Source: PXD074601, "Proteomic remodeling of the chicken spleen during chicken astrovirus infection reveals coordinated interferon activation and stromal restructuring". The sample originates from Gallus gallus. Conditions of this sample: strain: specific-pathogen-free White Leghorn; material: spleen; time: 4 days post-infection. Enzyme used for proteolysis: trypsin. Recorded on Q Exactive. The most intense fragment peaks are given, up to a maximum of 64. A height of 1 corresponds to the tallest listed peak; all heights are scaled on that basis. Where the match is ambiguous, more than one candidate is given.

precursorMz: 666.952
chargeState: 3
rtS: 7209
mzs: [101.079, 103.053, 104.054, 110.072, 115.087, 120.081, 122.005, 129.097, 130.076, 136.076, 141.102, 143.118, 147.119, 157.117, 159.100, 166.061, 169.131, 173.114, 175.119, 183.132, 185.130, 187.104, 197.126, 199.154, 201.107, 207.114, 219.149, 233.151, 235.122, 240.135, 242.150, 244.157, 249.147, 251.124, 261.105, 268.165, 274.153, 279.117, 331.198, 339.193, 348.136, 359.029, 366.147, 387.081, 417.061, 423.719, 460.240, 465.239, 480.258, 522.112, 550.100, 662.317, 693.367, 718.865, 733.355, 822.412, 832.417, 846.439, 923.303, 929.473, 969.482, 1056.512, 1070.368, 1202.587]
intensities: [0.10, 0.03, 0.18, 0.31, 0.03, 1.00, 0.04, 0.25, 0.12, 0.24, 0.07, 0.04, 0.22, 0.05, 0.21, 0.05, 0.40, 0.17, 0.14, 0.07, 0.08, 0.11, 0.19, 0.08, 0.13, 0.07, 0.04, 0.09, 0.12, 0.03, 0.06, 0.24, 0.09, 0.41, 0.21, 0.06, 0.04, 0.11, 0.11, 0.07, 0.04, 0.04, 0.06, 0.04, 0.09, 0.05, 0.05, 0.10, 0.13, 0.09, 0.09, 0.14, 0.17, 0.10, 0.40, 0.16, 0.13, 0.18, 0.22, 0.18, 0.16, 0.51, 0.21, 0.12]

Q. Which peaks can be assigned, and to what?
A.
331.198: y3
460.240: y4
662.317: y6
733.355: y7
832.417: y8
929.473: y9
465.239: y9++
550.100: b4
923.303: b7
1070.368: b8
242.150: internal VAA
268.165: internal PVA
104.054: imm. M
110.072: imm. H
120.081: imm. F
136.076: imm. Y

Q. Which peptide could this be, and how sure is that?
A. C(mmts)C(mmts)NHPYLFPVAAMESPK (0.99)

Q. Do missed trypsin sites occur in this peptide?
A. None were missed.

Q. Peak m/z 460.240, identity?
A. The identity of the m/z 460.240 peak is y4: the last 4 residues (ESPK), charge 1+.

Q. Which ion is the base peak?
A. Identity of m/z 120.081: imm. F - the immonium ion of phenylalanine.

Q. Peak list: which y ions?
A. y3, y4, y6, y7, y8 and y9.